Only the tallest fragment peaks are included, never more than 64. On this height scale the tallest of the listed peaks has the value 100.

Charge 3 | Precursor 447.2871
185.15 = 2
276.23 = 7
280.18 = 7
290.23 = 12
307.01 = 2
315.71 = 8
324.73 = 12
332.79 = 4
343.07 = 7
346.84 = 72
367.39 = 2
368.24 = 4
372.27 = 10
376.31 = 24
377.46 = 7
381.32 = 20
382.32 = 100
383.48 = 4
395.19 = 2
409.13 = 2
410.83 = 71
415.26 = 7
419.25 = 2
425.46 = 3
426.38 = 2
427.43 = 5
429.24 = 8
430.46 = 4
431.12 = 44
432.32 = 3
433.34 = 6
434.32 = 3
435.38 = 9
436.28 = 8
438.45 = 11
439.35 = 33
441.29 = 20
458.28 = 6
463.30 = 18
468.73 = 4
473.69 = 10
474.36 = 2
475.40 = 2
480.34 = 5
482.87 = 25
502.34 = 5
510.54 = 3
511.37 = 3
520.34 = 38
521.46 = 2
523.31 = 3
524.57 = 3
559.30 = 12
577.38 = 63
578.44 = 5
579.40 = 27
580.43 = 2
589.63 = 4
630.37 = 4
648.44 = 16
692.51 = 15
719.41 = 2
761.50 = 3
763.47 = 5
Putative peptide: [+229.1629]-HLVLAGGSK[+229.1629]
Posterior probability: 99%
Source protein: Transcription elongation factor SPT5 (SUPT5H, O00267)
Residues: 642-650
Taxon: Homo sapiens
Measured neutral mass: 1338.839 Da
Assignments:
382.32,b5++
346.84,b4++
410.83,b6++
577.38,y4
431.12,y7++
520.34,y3
439.35,b7++
579.40,b3
482.87,b8++
376.31,y1
441.29,p-H2O+++
381.32,y6++
463.30,y2
648.44,y5
692.51,b4
324.73,y5++
290.23,b3++
372.27,y6-H2O++
315.71,y5-H2O++
377.46,y1 13C
763.47,b5
502.34,y3-H2O
578.44,y4 13C
480.34,b2
761.50,y6
521.46,y3 13C
367.39,b1
580.43,b3 13C

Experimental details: The analysed material came from Homo sapiens. Proteins were subjected to digestion with trypsin. Instrument = Orbitrap Fusion Lumos; fragmentation = CID. Fragment m/z values are accurate only to about 0.5.